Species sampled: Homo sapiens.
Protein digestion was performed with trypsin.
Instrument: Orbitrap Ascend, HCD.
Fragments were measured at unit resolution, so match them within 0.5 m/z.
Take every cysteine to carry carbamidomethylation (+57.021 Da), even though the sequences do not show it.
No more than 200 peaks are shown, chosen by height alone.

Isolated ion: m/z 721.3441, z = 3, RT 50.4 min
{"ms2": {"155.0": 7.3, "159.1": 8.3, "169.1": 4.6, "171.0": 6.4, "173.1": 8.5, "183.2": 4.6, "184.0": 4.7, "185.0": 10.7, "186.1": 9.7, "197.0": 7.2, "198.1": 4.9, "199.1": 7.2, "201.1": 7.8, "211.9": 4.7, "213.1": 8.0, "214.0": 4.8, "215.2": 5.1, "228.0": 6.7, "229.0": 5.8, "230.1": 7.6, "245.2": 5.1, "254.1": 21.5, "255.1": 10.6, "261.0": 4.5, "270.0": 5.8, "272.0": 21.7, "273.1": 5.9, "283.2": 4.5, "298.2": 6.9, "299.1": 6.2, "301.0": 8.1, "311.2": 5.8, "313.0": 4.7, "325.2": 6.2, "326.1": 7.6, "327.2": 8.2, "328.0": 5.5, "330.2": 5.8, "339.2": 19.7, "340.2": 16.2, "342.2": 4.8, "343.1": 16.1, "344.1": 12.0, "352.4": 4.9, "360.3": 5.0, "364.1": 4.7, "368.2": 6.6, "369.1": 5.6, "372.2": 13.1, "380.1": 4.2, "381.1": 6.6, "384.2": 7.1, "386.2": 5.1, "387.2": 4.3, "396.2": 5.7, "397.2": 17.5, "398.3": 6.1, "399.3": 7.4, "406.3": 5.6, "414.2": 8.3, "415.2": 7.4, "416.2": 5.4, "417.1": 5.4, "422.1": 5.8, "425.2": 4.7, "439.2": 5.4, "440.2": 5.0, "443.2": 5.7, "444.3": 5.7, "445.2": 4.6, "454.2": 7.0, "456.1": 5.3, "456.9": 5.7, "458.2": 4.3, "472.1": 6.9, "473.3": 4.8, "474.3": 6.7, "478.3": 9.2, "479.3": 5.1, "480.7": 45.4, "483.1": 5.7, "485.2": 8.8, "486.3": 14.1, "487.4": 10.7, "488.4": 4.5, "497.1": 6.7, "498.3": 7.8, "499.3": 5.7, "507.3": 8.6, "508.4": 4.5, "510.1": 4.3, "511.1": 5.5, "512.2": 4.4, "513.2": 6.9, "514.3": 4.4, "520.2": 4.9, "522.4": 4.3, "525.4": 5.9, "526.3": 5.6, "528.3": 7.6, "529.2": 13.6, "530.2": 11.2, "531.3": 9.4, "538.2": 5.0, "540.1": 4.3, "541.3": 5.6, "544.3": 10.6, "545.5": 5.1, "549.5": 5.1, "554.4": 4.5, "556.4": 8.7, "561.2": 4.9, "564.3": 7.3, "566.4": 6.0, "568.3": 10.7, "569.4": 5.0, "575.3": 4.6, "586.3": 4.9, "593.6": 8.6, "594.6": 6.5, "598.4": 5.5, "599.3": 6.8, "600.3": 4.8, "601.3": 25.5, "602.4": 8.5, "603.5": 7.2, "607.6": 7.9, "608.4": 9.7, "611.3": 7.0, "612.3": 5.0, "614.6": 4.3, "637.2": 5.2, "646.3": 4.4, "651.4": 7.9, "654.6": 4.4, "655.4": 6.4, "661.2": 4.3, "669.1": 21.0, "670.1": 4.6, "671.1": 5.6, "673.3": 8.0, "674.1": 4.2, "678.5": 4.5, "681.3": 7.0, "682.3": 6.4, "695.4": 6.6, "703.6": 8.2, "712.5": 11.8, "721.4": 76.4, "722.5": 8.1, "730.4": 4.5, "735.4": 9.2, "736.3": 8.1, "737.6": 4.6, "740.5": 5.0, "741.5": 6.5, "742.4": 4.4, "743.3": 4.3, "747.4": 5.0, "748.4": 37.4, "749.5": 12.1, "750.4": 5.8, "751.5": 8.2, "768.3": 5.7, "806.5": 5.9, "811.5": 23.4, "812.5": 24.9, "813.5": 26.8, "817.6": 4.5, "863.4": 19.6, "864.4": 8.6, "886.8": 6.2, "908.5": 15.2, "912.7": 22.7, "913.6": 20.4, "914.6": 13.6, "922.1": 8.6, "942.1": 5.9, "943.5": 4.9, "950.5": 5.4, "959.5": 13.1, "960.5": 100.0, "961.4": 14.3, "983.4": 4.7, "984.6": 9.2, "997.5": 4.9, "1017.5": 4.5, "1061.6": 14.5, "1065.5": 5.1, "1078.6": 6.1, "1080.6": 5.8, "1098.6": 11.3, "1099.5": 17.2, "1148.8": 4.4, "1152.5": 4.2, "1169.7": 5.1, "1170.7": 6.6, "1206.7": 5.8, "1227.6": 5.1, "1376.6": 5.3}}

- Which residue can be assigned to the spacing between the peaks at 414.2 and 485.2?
  With a residue mass of 71.0, alanine (A) matches the gap of 71.0.

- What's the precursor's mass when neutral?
  2161.010 Da, i.e. (m/z − 1.00728) × 3.

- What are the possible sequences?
  IGGDAATTVNNSTPDFGFGGQK(+8)
Match probability: 99%

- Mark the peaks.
  283.2 y2 | 340.2 y3 | 343.1 b4 | 397.2 y4 | 398.3 y4 M+1 | 414.2 b5 | 480.7 y9++ | 485.2 b6 | 544.3 y5 | 545.5 y5 M+1 | 568.3 b7-H2O | 569.4 b7-H2O M+1 | 586.3 b7 | 601.3 y6 | 602.4 y6 M+1 | 748.4 y7 | 749.5 y7 M+1 | 863.4 y8 | 864.4 y8 M+1 | 960.5 y9 | 961.4 y9 M+1 | 1061.6 y10 | 1376.6 y13